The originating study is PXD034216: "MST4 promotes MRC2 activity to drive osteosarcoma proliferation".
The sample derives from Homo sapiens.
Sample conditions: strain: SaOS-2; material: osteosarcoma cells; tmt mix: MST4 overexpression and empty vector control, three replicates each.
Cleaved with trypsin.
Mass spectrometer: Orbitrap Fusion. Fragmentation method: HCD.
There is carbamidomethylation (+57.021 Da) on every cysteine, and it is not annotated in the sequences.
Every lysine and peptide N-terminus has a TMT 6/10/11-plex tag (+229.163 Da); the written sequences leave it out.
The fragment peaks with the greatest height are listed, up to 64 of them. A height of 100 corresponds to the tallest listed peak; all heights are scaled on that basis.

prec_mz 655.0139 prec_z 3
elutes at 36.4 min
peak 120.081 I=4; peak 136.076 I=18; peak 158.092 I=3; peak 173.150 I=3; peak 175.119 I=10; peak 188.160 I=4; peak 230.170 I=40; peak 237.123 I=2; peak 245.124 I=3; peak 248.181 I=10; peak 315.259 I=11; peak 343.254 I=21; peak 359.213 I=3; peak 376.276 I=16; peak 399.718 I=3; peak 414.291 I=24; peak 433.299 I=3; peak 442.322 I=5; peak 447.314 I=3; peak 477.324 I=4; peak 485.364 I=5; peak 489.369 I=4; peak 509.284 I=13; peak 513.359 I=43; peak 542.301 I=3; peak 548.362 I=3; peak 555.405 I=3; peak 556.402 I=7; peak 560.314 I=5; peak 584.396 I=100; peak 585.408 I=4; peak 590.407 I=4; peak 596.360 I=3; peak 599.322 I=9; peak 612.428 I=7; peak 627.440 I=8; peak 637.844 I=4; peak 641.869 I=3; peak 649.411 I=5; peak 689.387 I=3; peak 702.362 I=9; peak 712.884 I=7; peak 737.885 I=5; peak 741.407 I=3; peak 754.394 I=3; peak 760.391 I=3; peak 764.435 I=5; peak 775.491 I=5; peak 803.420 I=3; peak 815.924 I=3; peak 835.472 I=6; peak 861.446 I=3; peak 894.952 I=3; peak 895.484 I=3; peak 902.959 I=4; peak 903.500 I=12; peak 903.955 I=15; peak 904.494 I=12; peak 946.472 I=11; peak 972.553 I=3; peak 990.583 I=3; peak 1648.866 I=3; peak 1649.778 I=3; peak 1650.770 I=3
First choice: EEGKDWAEAVGASR
Confidence: 0.90
Formula: C79[13C]8H137N21[15N]2O28; Precursor mass error: -0.7 ppm; Matched intensity: 21%; Cleavages seen: 8 of 13; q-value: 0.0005; Source protein: Protein PRRC2B (PRRC2B, Q5JSZ5); Organism: Homo sapiens; Neutral mass: 1962.020 Da
Interpreted peaks: 158.092: y1-NH3 | 175.119: y1 | 230.170: cleaved tag | 245.124: y2-NH3 | 359.213: b1 | 509.284: b5^2 | 542.301: y6-H2O | 560.314: y6 | 637.844: b7^2 | 702.362: b8^2 | 737.885: b9^2 | 760.391: y8 | 815.924: b11^2 | 894.952: b13^2 | 946.472: y9